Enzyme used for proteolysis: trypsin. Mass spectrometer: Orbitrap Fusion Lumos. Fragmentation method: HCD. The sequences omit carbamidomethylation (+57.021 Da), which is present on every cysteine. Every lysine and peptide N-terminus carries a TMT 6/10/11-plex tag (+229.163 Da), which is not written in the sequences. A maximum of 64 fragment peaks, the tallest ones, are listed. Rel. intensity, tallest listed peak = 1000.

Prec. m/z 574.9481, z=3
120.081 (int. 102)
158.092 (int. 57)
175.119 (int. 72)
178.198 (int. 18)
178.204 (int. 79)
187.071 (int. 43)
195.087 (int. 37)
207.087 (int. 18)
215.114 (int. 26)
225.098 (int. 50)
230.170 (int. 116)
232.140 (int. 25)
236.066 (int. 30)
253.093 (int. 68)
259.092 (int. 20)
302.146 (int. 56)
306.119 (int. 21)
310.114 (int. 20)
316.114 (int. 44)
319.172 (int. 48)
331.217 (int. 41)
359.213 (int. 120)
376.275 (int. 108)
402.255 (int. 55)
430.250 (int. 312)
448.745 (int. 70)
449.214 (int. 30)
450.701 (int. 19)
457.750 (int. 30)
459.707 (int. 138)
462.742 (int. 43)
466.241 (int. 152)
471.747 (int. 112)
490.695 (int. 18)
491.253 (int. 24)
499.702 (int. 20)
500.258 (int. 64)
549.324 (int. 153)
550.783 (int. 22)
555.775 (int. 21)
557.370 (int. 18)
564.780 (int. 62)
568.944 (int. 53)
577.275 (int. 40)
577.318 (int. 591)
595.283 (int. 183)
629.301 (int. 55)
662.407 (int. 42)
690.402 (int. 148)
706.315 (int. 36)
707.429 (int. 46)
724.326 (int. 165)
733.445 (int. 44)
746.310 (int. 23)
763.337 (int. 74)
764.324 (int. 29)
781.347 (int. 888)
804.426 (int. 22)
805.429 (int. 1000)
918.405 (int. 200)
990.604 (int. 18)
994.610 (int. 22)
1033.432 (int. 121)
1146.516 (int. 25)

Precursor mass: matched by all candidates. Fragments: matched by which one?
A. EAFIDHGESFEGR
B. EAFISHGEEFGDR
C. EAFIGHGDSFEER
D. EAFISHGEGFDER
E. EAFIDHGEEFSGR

Answer E: EAFIDHGEEFSGR. Looking at matched b and y ions, we get 17 for A, 9 for B, 7 for C, 9 for D and 20 for E.

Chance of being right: 99%
Interpreted peaks: imm. F 120.081 | y1-NH3 158.092 | y1 175.119 | internal-GE 187.071 | internal-HG 195.087 | y2-NH3 215.114 | internal-DH-CO 225.098 | tag ion 230.170 | y2 232.140 | internal-DH 253.093 | internal-EE 259.092 | y3-NH3 302.146 | internal-DHG 310.114 | internal-GEE 316.114 | y3 319.172 | a1 331.217 | b1 359.213 | a2 402.255 | b2 430.250 | y4-NH3 449.214 | y8-H2O 2+ 450.701 | y8 2+ 459.707 | b6-H2O 2+ 462.742 | y4 466.241 | b6 2+ 471.747 | b7-H2O 2+ 491.253 | b7 2+ 500.258 | a3 549.324 | b8-H2O 2+ 555.775 | b8 2+ 564.780 | precursor-H2O 3+ 568.944 | y5-H2O 577.275 | b3 577.318 | y5 595.283 | b9 2+ 629.301 | a4 662.407 | b4 690.402 | y6-H2O 706.315 | y6 724.326 | y7-H2O 763.337 | y7-NH3 764.324 | y7 781.347 | b5 805.429 | y8 918.405 | y9 1033.432 | y10 1146.516